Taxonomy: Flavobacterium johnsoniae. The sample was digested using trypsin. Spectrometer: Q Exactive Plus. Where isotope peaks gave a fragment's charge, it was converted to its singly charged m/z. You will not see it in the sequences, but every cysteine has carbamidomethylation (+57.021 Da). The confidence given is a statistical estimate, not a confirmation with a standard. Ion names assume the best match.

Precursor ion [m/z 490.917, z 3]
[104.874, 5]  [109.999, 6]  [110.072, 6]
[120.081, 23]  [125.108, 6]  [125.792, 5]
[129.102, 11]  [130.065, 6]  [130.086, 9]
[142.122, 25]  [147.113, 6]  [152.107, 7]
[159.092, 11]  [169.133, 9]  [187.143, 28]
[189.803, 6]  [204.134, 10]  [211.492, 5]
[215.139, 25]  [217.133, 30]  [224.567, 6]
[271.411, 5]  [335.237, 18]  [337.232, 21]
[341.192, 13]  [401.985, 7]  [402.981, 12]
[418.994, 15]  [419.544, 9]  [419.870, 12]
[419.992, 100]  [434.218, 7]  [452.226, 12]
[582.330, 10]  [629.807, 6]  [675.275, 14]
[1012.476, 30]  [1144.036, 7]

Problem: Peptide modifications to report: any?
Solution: Modifications to report: none.

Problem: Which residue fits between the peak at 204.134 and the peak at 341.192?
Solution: The step is 137.058; histidine (H) has residue mass 137.059 and matches it.

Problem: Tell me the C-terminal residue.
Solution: Lysine, K.

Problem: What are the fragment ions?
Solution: 147.113 = y1, 204.134 = y2, 341.192 = y3, 582.330 = y5, 1012.476 = y8, 215.139 = b2, 129.102 = y1-18, 130.086 = y1-17, 452.226 = y4-17, 187.143 = a2, 675.275 = internal PFDEW, 110.072 = H immonium, 120.081 = F immonium, 159.092 = W immonium

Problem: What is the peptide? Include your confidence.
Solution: LTPFDEWIQHGK [secure, 99%]